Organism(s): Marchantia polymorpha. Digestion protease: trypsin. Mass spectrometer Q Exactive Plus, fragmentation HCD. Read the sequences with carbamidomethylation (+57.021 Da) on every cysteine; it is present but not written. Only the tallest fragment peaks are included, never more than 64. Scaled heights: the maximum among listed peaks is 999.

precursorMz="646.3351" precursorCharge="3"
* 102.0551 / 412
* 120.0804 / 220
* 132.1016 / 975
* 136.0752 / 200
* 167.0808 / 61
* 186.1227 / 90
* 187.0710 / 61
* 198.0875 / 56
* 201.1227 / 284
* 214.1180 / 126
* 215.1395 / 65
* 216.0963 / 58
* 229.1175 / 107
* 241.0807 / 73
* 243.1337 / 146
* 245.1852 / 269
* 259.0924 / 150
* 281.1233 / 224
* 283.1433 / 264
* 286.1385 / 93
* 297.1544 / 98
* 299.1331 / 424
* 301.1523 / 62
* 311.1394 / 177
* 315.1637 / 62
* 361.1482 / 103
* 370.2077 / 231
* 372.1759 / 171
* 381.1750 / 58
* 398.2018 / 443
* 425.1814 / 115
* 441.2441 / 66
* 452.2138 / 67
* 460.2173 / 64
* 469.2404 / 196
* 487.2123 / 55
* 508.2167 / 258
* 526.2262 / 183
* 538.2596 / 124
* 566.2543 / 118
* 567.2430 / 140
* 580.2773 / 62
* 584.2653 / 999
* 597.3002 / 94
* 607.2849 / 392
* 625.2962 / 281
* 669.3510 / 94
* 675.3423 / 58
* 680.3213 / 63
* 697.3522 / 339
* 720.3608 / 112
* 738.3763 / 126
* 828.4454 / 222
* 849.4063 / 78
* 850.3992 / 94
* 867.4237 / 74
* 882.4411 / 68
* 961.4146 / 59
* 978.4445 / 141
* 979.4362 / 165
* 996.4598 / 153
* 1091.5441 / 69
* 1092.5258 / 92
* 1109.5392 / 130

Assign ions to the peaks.
immonium E 102.0551, immonium F 120.0804, y1 132.1016, immonium Y 136.0752, internal NV-CO 186.1227, internal AD 187.0710, internal NT-H2O 198.0875, internal TV 201.1227, internal NV 214.1180, internal IE-CO 215.1395, internal NT 216.0963, internal DL 229.1175, internal EE-H2O 241.0807, internal IE 243.1337, y2 245.1852, internal EE 259.0924, internal PSN-H2O 281.1233, a2 283.1433, internal VAD 286.1385, internal NTV-H2O 297.1544, internal PSN 299.1331, internal SNV 301.1523, b2 311.1394, internal NTV 315.1637, internal IEE 372.1759, internal PSNV 398.2018, b3 425.1814, internal PSNVA 469.2404, b4-H2O 508.2167, b4 526.2262, internal PSNVAD 584.2653, a5 597.3002, b5-H2O 607.2849, b5 625.2962, b6-H2O 720.3608, b6 738.3763, y8 828.4454, b7-H2O 849.4063, b7-NH3 850.3992, b7 867.4237, b8-H2O 978.4445, b8-NH3 979.4362, b8 996.4598, b9-H2O 1091.5441, b9-NH3 1092.5258, b9 1109.5392

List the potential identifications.
FYNTVIEELPSNVADLL [confident, 99%]

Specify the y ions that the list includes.
y1, y2 and y8.

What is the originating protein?
RNA helicase (AXG93_3661s1020, A0A176VKJ8), residues 445 to 461.

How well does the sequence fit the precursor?
The computed m/z is 646.3349; the error is therefore +0.3 ppm.

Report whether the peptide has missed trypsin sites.
Missed cleavages: none.